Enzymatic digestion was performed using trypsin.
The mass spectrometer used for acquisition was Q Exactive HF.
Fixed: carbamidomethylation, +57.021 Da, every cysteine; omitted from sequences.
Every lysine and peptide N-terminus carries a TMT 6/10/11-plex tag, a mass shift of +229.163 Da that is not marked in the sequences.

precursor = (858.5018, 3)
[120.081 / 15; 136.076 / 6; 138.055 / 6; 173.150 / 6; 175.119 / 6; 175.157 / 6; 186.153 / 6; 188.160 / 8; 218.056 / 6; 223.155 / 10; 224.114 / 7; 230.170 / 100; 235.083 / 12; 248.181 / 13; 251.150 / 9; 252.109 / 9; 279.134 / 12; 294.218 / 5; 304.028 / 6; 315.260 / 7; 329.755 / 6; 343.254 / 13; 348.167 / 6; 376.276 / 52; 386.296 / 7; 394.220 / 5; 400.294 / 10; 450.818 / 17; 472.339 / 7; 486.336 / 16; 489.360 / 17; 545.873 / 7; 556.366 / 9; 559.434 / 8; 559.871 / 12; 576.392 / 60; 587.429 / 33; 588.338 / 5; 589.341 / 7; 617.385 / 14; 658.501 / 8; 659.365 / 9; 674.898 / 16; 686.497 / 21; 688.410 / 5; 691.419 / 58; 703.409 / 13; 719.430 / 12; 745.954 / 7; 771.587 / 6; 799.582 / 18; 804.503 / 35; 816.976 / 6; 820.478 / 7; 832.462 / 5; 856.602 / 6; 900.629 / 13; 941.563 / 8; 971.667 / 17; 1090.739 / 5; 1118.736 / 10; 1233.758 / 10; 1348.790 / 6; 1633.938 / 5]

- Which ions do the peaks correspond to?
  120.08 = imm. F, 223.16 = int. HL-CO, 224.11 = int. NH-CO, 230.17 = tag ion, 251.15 = int. HL, 252.11 = int. NH, 294.22 = b1++, 376.28 = y1+, 400.29 = b3++, 450.82 = b4++, 472.34 = y2-NH3+, 486.34 = b5++, 489.36 = y2+, 559.43 = a1+, 559.87 = b6++, 576.39 = y3+, 587.43 = b1+, 617.39 = b7++, 658.50 = a2+, 674.90 = b8++, 686.50 = b2+, 691.42 = y4+, 703.41 = b9++, 771.59 = a3+, 799.58 = b3+, 804.50 = y5+, 816.98 = b11++, 900.63 = b4+, 941.56 = y6+, 971.67 = b5+, 1090.74 = a6+, 1118.74 = b6+, 1233.76 = b7+, 1348.79 = b8+

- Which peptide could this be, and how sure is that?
  KVITAFN[Deamidated]DGLNHLDSLK (99%)

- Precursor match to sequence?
  Against the calculated m/z of 858.5017, the error is +0.1 ppm.

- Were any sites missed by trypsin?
  Number missed: 1, directly after K1.

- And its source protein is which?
  Hemoglobin subunit beta-1 (Hbb-b1, P02088), residues 67 to 83; number of other genes with the same peptide: 2.

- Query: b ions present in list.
  b1, b2, b3, b4, b5, b6, b7, b8, b9 and b11.